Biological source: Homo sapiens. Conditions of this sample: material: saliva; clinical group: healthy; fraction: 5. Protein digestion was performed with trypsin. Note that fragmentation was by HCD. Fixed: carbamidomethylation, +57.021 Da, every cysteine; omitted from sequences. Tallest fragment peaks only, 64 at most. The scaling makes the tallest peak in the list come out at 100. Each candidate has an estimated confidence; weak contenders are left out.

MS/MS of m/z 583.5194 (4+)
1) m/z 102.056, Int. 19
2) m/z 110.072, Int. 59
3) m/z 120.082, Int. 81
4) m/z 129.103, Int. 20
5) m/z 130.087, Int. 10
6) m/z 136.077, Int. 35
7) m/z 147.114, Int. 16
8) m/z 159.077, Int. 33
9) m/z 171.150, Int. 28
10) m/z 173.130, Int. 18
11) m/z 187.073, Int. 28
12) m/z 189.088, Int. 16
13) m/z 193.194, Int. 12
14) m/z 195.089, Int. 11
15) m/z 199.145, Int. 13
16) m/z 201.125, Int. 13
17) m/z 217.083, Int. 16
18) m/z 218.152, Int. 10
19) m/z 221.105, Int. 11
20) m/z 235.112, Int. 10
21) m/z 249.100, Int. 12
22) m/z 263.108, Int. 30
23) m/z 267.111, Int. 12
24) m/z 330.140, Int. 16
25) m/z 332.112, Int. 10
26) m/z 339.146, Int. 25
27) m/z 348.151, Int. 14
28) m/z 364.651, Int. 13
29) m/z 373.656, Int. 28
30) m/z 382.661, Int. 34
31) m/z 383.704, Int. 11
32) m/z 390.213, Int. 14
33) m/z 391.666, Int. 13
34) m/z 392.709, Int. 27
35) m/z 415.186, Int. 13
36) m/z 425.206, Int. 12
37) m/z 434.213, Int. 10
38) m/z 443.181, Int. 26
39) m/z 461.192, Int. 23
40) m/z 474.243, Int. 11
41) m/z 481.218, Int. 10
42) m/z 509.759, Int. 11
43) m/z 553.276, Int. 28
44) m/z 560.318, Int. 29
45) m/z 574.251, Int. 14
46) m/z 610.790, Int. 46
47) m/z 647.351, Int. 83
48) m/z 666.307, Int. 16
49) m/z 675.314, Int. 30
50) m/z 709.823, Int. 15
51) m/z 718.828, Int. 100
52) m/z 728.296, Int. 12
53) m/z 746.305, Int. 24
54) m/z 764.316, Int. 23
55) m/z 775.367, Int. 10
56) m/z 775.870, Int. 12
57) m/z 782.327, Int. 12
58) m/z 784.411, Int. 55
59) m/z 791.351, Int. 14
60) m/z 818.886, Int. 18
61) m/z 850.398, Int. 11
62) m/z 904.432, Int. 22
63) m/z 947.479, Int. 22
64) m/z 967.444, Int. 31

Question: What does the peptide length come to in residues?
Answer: The peptide is 21 residues long.

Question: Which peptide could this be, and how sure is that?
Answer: EHGHFSSLSQ(deam)DSAYHSGIQSR
Posterior probability: 99%

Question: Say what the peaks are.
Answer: 718.83 -> y13^2+, 647.35 -> y6, 120.08 -> Imm-F, 110.07 -> Imm-H, 784.41 -> y7, 610.79 -> y11^2+, 136.08 -> Imm-Y, 382.66 -> b7-18^2+, 159.08 -> int(SA), 675.31 -> y12^2+, 560.32 -> y5, 553.28 -> y10^2+, 392.71 -> y7^2+, 443.18 -> b4-18, 339.15 -> b6-18^2+, 764.32 -> b7-18, 461.19 -> b4, 947.48 -> y8, 102.06 -> a1, 173.13 -> int(SL-28), 818.89 -> y15^2+, 666.31 -> y12-18^2+, 217.08 -> int(SQ(deam)), 189.09 -> int(SQ(deam)-28), 709.82 -> y13-18^2+, 348.15 -> b6^2+, 390.21 -> y3, 201.13 -> int(SL), 391.67 -> b7^2+, 249.10 -> b2-18, 267.11 -> b2, 782.33 -> b7, 775.87 -> y14^2+ 13C, 474.24 -> y8^2+, 383.70 -> y7-18^2+, 509.76 -> y9^2+, 195.09 -> int(HG), 332.11 -> int(SQ(deam)D), 775.37 -> y14^2+